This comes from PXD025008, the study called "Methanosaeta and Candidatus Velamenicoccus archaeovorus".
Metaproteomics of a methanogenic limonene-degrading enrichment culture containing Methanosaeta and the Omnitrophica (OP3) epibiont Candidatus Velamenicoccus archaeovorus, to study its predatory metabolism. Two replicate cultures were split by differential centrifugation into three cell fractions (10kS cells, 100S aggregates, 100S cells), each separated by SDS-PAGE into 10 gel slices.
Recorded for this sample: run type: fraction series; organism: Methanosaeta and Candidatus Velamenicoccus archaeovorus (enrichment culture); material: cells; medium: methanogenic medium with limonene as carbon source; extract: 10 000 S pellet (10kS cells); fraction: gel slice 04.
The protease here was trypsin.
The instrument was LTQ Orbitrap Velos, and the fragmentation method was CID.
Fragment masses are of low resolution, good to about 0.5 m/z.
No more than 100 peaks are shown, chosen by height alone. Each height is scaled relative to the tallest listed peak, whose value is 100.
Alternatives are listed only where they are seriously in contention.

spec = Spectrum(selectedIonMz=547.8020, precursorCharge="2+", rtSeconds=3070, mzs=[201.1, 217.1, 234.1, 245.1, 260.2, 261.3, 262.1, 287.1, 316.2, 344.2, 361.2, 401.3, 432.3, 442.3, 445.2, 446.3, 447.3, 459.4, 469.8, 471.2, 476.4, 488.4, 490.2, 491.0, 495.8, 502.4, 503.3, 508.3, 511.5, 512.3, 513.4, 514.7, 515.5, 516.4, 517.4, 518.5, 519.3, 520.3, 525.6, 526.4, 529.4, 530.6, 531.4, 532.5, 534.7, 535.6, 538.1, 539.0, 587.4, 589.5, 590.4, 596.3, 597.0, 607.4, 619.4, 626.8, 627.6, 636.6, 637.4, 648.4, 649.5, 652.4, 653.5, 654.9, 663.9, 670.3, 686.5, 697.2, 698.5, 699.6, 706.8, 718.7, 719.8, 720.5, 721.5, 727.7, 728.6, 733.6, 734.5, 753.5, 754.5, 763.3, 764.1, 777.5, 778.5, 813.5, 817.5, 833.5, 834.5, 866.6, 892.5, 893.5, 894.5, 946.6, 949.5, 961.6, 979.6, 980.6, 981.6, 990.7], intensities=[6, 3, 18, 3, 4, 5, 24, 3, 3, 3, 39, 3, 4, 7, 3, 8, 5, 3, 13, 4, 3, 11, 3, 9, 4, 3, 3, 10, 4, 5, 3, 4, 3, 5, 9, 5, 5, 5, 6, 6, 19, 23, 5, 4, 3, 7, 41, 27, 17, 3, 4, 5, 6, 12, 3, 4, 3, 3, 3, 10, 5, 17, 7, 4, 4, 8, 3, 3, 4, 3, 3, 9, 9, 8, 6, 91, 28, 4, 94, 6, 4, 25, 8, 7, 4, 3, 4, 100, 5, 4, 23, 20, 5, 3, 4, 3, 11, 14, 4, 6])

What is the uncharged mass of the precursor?
1093.589 Da. Working: subtract the proton mass 1.00728 from the m/z, then multiply by 2.

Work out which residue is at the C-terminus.
It is lysine (K).

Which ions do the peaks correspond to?
234.1,a2
245.1,b2-NH3
261.3,y2
262.1,b2
344.2,b3-NH3
361.2,b3
488.4,y4
491.0,y8^2
508.3,b4
587.4,y5
590.4,b5-NH3
607.4,b5
734.5,y6
817.5,b7-NH3
833.5,y7
980.6,y8
981.6,y8 13C

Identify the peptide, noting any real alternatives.
#1 NFVFVNLNK [0.99]

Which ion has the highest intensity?
mz=833.5; ion=y7; description=the last 7 residues (VFVNLNK), charge 1+

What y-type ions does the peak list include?
y2, y4, y5, y6, y7 and y8.